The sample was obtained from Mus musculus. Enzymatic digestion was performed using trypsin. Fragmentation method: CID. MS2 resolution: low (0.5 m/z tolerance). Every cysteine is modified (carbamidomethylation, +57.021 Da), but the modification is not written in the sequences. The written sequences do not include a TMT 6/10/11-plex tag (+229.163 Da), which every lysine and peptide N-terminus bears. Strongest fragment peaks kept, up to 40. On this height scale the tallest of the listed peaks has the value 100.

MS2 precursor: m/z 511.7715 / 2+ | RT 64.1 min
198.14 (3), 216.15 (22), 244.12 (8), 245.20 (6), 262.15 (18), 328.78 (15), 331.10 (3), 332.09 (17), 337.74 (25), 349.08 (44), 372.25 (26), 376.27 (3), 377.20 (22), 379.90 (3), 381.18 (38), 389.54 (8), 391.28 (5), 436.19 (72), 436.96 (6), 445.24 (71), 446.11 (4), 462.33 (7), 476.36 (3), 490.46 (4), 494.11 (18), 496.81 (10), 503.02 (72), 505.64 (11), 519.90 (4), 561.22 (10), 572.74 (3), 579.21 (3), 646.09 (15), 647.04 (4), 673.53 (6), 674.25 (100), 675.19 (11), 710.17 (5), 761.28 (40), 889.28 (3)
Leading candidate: FPSISQD [95%]
Modified residues: only the fixed ones; Precursor mass error: +0.1 ppm; Share of listed intensity explained: 50%; Bond coverage: 5 of 6; Order taken from the database: P2-S3
Peak assignments:
y2-H2O	244.12
y2	262.15
y3-H2O	331.10
y3-NH3	332.09
y3 or a1	349.08
b1	377.20
y4	462.33
precursor-H2O^2	503.02
b3	561.22
y6	646.09
y6 13C	647.04
b4	674.25
b4 13C	675.19
b5	761.28
b6	889.28